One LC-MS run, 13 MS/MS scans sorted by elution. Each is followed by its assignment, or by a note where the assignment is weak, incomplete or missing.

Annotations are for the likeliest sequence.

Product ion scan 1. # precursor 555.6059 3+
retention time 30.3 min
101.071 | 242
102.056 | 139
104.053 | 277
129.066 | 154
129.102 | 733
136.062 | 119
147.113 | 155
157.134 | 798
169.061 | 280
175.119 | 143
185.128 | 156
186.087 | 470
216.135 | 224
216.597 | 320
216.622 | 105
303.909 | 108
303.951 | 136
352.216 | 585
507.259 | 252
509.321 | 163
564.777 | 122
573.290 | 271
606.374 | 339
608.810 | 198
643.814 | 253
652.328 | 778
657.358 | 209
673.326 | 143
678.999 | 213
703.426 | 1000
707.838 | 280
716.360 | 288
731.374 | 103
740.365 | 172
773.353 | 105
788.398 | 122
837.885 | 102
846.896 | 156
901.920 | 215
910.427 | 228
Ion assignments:
- 101.07: Q immonium
- 102.06: E immonium
- 104.05: M immonium
- 129.10: y1-H2O
- 147.11: y1
- 169.06: b2-NH3
- 186.09: b2
- 352.22: y6++
- 509.32: y4
- 606.37: y5
- 703.43: y6
- 740.37: y13++
Proposed sequence: GQNSMESEVPPPHKK 0.90
Mods: none; Calculated monoisotopic mass: 1663.7988 Da; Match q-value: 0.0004; Stretches of unproven order: G1-Q2, N3-V9, P12-K14

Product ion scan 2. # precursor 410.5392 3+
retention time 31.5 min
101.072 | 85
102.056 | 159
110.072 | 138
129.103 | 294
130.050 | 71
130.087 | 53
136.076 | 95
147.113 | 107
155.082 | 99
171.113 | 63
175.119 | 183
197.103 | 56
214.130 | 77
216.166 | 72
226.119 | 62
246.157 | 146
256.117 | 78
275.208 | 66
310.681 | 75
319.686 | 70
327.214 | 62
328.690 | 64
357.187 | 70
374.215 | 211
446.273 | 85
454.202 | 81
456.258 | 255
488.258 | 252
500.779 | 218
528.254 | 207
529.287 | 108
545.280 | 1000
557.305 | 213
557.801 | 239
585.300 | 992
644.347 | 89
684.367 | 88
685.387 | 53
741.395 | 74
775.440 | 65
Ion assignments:
- 101.07: a1
- 110.07: H immonium
- 136.08: Y immonium
- 175.12: y1
- 446.27: y4
- 528.25: b10++
Proposed sequence: QGHPNSYALSR 0.55 / other 0.45
Further peaks fit a co-eluting peptide: GRLEEVGNQAR (3+), giving b2 214.13, y2 246.16, b3 327.21, y3 374.22, b4 456.26, y4 488.26, y5 545.28, b5 585.30, y6 644.35, b6 684.37

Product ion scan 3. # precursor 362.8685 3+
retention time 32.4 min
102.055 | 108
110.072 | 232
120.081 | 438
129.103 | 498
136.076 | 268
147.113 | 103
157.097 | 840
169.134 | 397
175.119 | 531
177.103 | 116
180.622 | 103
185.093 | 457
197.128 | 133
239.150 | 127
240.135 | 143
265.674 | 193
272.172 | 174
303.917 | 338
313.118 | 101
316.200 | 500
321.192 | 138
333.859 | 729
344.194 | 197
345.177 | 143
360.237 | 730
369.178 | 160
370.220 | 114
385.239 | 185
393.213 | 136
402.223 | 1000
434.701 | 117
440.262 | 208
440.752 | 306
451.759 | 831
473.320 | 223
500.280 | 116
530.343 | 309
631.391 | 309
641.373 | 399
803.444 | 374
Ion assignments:
- 157.10: a2
- 169.13: int(PV-CO)
- 175.12: y1
- 180.62: y3++
- 185.09: b2
- 197.13: int(PV)
- 265.67: y5++
- 316.20: y6++
- 333.86: y10+++
- 360.24: y3
- 369.18: int(PVGD)
- 393.21: y8-H2O++
- 402.22: y8++
- 451.76: y9++
- 473.32: y4
- 500.28: y10++
- 530.34: y5
- 631.39: y6
- 803.44: y8
Proposed sequence: SPVGDTGLGKR 0.99
Mods: none; Calculated monoisotopic mass: 1085.5829 Da; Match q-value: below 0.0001; Stretches of unproven order: G4-D5, G9-K10

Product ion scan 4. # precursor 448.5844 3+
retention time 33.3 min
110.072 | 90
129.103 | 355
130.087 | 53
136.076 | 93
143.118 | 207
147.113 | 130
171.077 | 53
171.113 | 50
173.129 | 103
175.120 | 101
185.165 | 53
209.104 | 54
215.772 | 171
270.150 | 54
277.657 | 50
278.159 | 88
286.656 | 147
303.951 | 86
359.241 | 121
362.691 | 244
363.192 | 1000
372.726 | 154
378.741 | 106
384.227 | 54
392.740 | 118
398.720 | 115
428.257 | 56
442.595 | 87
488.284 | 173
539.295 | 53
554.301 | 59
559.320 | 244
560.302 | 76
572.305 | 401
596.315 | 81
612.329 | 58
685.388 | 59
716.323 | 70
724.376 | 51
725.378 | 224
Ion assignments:
- 129.10: y1-H2O
- 130.09: y1-NH3
- 147.11: y1
- 286.66: y5++
- 554.30: y5-H2O
- 572.31: y5
- 685.39: y6
Proposed sequence: KMGDKVLPAQEK 0.90
Mods: none; Calculated monoisotopic mass: 1342.7279 Da; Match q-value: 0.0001; Stretches of unproven order: K1-V6, P8-E11

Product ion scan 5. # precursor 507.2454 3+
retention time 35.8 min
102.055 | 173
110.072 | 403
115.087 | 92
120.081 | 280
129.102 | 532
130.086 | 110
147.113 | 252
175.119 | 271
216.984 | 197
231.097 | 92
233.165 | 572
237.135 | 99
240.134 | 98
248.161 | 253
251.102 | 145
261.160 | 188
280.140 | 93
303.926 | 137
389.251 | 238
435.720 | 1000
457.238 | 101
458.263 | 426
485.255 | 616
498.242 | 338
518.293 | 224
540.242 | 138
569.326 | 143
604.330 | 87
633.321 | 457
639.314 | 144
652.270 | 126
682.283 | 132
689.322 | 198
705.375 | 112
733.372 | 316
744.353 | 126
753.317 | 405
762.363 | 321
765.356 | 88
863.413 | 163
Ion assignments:
- 102.06: a1
- 175.12: y1
- 240.13: b2-H2O
- 389.25: y3
- 518.29: y4
- 540.24: b5-H2O
- 633.32: y5
- 639.31: b6-H2O
- 744.35: y6-H2O
- 762.36: y6
- 863.41: y7
Proposed sequence: EKQGDVTEDETIR 0.99
Mods: none; Calculated monoisotopic mass: 1518.7162 Da; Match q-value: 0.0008; Stretches of unproven order: E1-V6, T11-I12

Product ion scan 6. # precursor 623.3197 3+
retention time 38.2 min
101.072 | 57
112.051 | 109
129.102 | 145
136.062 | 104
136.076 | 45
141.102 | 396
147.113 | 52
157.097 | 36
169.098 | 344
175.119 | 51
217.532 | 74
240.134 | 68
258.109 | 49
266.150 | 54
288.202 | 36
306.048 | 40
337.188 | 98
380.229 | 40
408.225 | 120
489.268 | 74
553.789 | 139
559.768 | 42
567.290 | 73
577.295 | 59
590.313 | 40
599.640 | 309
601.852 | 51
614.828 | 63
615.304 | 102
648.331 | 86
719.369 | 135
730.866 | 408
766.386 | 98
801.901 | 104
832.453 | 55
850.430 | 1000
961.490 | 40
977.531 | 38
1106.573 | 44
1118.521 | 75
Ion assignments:
- 141.10: a2
- 169.10: b2
- 175.12: y1
- 240.13: int(PAA)
- 258.11: int(AAD)
- 266.15: b3
- 337.19: b4
- 380.23: a5
- 408.23: b5
- 489.27: y10++
- 553.79: y11++
- 567.29: y18+++
- 599.64: y19+++
- 730.87: y15++
- 766.39: y16++
- 801.90: y17++
- 850.43: y18++
- 977.53: y10
- 1106.57: y11
Proposed sequence: APPAAPAADEPGSPGGPPRR 0.90
Mods: none; Calculated monoisotopic mass: 1866.9337 Da; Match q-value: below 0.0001; Stretches of unproven order: P6-D9, P11-R19

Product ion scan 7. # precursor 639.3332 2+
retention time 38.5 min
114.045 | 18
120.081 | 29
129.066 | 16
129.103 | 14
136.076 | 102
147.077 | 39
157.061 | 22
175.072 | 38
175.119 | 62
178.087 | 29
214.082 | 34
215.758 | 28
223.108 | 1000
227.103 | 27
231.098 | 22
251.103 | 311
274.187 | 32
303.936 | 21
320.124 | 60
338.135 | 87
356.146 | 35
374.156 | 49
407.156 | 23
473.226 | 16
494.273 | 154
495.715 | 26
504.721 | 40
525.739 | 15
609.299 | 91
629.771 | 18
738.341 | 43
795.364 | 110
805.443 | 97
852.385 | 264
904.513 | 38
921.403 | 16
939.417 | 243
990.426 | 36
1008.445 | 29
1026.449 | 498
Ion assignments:
- 129.10: y1-H2O
- 227.10: b2-H2O
- 356.15: b3-H2O
- 374.16: b3
- 473.23: b4
- 805.44: y8
- 904.51: y9
Proposed sequence: [Acetyl]-TTEVGSASEVKK 0.60 / other 0.40
Further peaks fit a co-eluting peptide: SYSSGGEDGYVR (2+), giving y1 175.12, b2 251.10, y2 274.19, b3 338.14, y4 494.27, y5 609.30, y6 738.34, y7 795.36, y8 852.39, y9 939.42, y10 1026.45

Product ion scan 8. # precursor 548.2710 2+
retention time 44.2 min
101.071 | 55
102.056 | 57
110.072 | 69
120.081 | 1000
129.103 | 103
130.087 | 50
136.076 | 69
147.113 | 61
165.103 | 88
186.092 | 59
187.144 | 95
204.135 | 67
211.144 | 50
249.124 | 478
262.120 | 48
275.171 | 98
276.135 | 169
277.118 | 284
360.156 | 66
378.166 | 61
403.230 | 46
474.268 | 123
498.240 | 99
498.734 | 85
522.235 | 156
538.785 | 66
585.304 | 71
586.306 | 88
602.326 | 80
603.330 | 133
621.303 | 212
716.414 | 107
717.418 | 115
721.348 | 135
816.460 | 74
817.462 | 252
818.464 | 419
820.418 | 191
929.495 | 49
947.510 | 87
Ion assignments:
- 101.07: Q immonium
- 102.06: E immonium
- 120.08: F immonium
- 276.14: b2
- 586.31: b6-H2O
- 721.35: y7
- 820.42: y8
Proposed sequence: FQVSAATESR 0.60 / other 0.40
Further peaks fit a co-eluting peptide: FETLQAQAGK (2+), giving y1 147.11, y2 204.14, y3 275.17, b2 277.12, b3 378.17, y4 403.23, y5 474.27, y6 602.33, y8 816.46

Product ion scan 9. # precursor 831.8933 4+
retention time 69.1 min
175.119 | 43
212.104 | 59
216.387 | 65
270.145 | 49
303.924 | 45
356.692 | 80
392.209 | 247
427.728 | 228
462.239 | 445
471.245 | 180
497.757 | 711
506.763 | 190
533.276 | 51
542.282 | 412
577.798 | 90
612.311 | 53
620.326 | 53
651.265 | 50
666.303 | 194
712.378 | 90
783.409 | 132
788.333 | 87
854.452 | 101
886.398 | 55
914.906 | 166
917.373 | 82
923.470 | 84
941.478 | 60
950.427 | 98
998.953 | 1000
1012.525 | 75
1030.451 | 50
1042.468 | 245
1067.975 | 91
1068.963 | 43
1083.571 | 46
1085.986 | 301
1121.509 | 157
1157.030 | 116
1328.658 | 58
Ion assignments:
- 175.12: y1
- 356.69: b8++
- 392.21: b9++
- 427.73: b10++
- 462.24: b11-H2O++
- 471.25: b11++
- 497.76: b12-H2O++
- 506.76: b12++
- 533.28: b13-H2O++
- 542.28: b13++
- 577.80: b14++
- 612.31: b15-H2O++
- 651.27: y5
- 666.30: y19+++
- 712.38: b8
- 783.41: b9
- 788.33: y6
- 854.45: b10
- 886.40: y16++
- 914.91: y17++
- 917.37: y7
- 923.47: b11-H2O
- 941.48: b11
- 950.43: y18++
- 998.95: y19++
- 1012.53: b12
- 1030.45: y8
- 1042.47: y20++
- 1083.57: b13
- 1085.99: y21++
- 1121.51: y22++
- 1157.03: y23++
- 1328.66: b16
Proposed sequence: RPAASSAAAASAAASSPAGGGGEAQELLEHC[Carbamidomethyl]GVC[Carbamidomethyl]R 0.99
Mods: carbamidomethylation on C31 and carbamidomethylation on C34; Calculated monoisotopic mass: 3323.5371 Da; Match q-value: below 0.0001; Stretches of unproven order: R1-A8, G20-L27, C31-C34

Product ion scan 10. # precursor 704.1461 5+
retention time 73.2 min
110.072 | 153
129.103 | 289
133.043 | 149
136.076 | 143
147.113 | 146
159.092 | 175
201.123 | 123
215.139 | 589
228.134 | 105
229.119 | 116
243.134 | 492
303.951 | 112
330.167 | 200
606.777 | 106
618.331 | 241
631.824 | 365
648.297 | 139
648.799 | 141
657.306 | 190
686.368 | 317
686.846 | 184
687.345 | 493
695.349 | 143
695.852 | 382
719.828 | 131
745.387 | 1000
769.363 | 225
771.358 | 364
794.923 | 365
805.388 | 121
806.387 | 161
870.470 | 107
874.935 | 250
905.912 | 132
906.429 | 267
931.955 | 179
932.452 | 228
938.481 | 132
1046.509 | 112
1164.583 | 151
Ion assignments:
- 110.07: H immonium
- 129.10: y1-H2O
- 133.04: C(cam) immonium
- 147.11: y1
- 159.09: W immonium
- 201.12: int(VT)
- 215.14: a2
- 228.13: int(LN)
- 229.12: int(LD)
- 243.13: b2
- 330.17: b3
- 606.78: b12++
- 631.82: y11++
- 648.30: b13-H2O++
- 648.80: b13-H2O++ M+1
- 657.31: b13++
- 686.85: y12-H2O++
- 687.35: y12-NH3++
- 695.85: y12++
- 745.39: y13++
- 771.36: b15++
- 794.92: y14++
- 874.94: y15++
- 931.96: y16++
- 932.45: y16++ M+1
Proposed sequence: IESSSSHVAEGQTLDLNC[Carbamidomethyl]VVQGQAHAQVTWHK 0.90
Mods: carbamidomethylation on C18; Calculated monoisotopic mass: 3515.6852 Da; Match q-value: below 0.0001; Stretches of unproven order: I1-E2, S4-Q12, L14-D15, G22-H31

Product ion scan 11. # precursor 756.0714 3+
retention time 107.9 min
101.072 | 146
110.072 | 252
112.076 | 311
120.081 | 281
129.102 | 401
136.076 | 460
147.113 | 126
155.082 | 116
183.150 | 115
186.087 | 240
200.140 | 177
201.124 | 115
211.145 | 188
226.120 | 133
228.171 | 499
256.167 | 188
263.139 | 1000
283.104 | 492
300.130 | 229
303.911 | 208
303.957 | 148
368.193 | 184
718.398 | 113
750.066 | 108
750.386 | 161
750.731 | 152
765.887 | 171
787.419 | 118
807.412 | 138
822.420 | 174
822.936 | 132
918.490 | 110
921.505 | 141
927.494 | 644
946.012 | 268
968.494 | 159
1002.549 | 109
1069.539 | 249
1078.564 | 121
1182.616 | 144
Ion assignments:
- 101.07: a1
- 129.10: y1-H2O
- 136.08: Y immonium
- 147.11: y1
- 183.15: int(LP-CO)
- 186.09: b2
- 211.15: int(LP)
- 283.10: b3-NH3
- 300.13: b3
- 718.40: y5
- 750.07: p-H2O+++
- 750.39: p-NH3+++
- 765.89: y12++
- 822.42: y13++
- 918.49: y15-H2O++
- 921.51: b9
- 927.49: y15++
- 968.49: y7
- 1069.54: y8
- 1182.62: y9
Proposed sequence: QGNLPLLGQYLTSYWEQKK 0.99
Mods: none; Calculated monoisotopic mass: 2265.1794 Da; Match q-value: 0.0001; Stretches of unproven order: Q1-G2, P5-L6, G8-Q9, S13-Y14, W15-K18

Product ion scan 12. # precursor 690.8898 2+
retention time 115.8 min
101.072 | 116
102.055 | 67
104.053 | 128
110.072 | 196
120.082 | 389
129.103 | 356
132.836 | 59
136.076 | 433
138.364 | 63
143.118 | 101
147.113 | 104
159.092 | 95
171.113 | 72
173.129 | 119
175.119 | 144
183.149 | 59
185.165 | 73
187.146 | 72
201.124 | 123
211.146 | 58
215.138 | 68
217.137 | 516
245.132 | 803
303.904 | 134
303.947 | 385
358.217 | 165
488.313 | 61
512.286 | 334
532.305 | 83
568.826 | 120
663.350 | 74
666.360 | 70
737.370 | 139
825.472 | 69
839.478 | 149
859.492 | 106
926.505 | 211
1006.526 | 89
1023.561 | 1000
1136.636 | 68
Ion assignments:
- 104.05: M immonium
- 120.08: F immonium
- 173.13: int(SL-CO)
- 175.12: y1
- 183.15: int(LP-CO)
- 201.12: int(SL)
- 211.15: int(LP)
- 217.14: a2
- 245.13: b2
- 358.22: b3
- 512.29: y9++
- 568.83: y10++
- 839.48: y7
- 926.51: y8
- 1006.53: y9-NH3
- 1023.56: y9
- 1136.64: y10
Proposed sequence: MLLPSGSLFFLR 0.90
Mods: none; Calculated monoisotopic mass: 1379.7635 Da; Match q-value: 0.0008; Stretches of unproven order: M1-L2, G6-L11

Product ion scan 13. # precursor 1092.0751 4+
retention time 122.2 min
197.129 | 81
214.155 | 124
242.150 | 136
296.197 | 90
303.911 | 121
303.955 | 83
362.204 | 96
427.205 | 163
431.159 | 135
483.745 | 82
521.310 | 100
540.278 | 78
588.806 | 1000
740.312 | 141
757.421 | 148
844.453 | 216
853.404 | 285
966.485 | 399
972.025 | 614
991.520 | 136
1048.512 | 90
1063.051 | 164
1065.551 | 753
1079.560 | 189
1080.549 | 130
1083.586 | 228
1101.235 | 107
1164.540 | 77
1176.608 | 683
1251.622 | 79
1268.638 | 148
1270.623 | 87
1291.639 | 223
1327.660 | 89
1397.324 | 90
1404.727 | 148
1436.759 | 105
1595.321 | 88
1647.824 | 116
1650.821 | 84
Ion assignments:
- 197.13: int(VP)
- 427.21: b7++
- 431.16: int(PMDS)
- 483.75: b8++
- 521.31: y4
- 540.28: y10++
- 588.81: y11++
- 740.31: b6
- 853.40: b7
- 966.49: b8
- 1048.51: b9-NH3
- 1065.55: b9
- 1079.56: y10
- 1176.61: y11
- 1291.64: y12
- 1595.32: b29++
Proposed sequence: HQQQSMLLVPMDSPGITVIRPLSVFGLEDPPGGFAEVQFK 0.60 / other 0.40
Further peaks fit a co-eluting peptide: QIPVVGSVLNWFSPVQASQK (2+), giving b2 242.15, y3 362.20, y7 757.42, y8 844.45, y9 991.52, y12 1404.73

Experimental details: The sample under study is from Mus musculus. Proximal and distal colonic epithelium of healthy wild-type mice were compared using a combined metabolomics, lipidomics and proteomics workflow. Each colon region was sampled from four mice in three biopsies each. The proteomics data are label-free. Digestion enzyme: trypsin. The instrument in this experiment was Q Exactive HF-X; ions were fragmented by HCD.